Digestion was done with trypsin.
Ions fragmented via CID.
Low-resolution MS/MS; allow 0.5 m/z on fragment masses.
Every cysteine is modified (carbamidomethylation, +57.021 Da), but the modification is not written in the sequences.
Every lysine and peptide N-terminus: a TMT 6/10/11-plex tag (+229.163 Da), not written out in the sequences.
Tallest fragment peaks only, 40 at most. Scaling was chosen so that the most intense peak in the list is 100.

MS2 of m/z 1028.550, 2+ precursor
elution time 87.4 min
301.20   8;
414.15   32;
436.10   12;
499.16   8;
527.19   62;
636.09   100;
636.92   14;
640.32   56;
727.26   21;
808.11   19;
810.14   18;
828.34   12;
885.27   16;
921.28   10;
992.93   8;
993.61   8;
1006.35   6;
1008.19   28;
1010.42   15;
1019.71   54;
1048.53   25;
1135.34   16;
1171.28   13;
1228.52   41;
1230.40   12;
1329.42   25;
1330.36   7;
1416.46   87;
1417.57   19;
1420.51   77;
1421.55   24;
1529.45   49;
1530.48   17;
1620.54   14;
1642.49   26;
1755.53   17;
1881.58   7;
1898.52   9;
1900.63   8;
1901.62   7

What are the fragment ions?
y3 +FNR 436.10
y5 +AE 636.09
y7 +GD 808.11
y8 +L 921.28
y9 +S 1008.19
y10 +Y 1171.28
y11 +G 1228.52
y12 +T 1329.42
y13 +S 1416.46
y14 +I 1529.45
y15 +L 1642.49
y16 +L 1755.53
b1 +A 301.20
b2 +L 414.15
b3 +L 527.19
b4 +I 640.32
b5 +S 727.26
b6 +T 828.34
b7 +G 885.27
b8 +Y 1048.53
b9 +S 1135.34
b12 +LGD 1420.51
b14 +AE 1620.54
b16 +FN 1881.58
b6-H2O 810.14
b10-H2O 1230.40
a3 499.16
parent-H2O 2+ 1019.71
y5 isotope 636.92
y12 isotope 1330.36
y13 isotope 1417.57
b12 isotope 1421.55
y14 isotope 1530.48

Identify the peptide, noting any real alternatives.
ALLISTGYSLGDAEFNR
ID confidence: 0.99

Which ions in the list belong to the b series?
b1, b2, b3, b4, b5, b6, b7, b8, b9, b12, b14 and b16.